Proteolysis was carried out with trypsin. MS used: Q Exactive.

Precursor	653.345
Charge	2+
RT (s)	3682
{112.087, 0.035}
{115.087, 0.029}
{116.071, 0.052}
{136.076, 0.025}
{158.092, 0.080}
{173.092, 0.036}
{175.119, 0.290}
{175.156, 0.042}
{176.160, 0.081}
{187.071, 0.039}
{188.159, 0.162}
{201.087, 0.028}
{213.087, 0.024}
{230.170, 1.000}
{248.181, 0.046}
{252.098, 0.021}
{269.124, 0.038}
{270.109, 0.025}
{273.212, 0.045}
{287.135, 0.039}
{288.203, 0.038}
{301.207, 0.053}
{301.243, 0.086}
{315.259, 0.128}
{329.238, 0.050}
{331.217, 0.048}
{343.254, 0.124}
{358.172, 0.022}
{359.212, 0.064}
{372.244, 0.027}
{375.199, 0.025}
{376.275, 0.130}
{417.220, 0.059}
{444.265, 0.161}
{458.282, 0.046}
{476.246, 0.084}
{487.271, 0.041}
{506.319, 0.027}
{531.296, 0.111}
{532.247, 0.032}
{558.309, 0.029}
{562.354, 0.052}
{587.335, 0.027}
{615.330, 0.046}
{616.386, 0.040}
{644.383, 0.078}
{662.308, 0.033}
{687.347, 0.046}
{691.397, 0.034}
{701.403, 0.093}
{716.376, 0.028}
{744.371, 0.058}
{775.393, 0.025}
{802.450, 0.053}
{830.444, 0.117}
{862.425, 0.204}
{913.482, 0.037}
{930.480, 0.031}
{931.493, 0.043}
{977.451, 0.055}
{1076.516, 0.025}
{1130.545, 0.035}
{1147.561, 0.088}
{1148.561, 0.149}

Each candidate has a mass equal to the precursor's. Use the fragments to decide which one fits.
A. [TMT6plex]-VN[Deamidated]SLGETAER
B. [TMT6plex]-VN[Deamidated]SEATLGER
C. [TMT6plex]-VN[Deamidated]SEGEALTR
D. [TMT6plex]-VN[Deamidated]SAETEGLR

Option A: [TMT6plex]-VN[Deamidated]SLGETAER. Matched b and y ions: 14 for A, 7 for B, 7 for C and 8 for D.

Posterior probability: 99%
What each peak is: 175.119 (y_1); 375.199 (y_3); 476.246 (y_4); 662.308 (y_6); 775.393 (y_7); 862.425 (y_8); 977.451 (y_9); 329.238 (b_1); 444.265 (b_2); 531.296 (b_3); 644.383 (b_4); 701.403 (b_5); 830.444 (b_6); 931.493 (b_7); 158.092 (y_1-NH3); 287.135 (y_2-NH3); 358.172 (y_3-NH3); 913.482 (b_7-H2O); 301.243 (a_1); 616.386 (a_4); 802.450 (a_6); 112.087 (imm R-NH3); 230.170 (cleaved tag)